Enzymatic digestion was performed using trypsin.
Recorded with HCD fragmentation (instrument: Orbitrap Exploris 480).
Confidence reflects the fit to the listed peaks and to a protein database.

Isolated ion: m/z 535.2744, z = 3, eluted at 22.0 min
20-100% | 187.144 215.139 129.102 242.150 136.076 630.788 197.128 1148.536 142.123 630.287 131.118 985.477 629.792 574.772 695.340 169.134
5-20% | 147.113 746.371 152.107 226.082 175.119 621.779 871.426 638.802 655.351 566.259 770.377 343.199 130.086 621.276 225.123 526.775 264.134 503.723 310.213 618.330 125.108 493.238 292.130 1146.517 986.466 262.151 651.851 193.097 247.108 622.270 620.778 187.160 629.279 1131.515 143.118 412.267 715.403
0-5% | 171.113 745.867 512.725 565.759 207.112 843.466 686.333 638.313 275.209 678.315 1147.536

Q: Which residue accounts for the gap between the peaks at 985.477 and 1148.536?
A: Gap of 163.059 observed, consistent with residue mass 163.063 for tyrosine (Y).

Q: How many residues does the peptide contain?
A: The peptide has 13 residues.

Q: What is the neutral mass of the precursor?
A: Result 1602.801 Da; calc: (m/z − 1.00728) × 3.

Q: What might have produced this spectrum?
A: LTLQYNTDENHKK
Probability correct: 99%

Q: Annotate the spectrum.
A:
y1-H2O: 129.102
y1-NH3: 130.086
immonium Y: 136.076
y1: 147.113
a2: 187.144
b2-H2O: 197.128
b2: 215.139
int(LQ): 242.150
int(QY-CO): 264.134
y2: 275.209
int(QY): 292.130
b3-H2O: 310.213
int(TLQ): 343.199
y3: 412.267
y8 2+: 493.238
y9-H2O 2+: 565.759
y9-NH3 2+: 566.259
y9 2+: 574.772
y10-H2O 2+: 629.792
y10-NH3 2+: 630.287
y10-NH3 2+ isotope: 630.788
y10 2+: 638.802
y5: 655.351
y11-H2O 2+: 686.333
y11 2+: 695.340
y12 2+: 745.867
y6: 770.377
y7: 871.426
y8: 985.477
y9-NH3: 1131.515
y9: 1148.536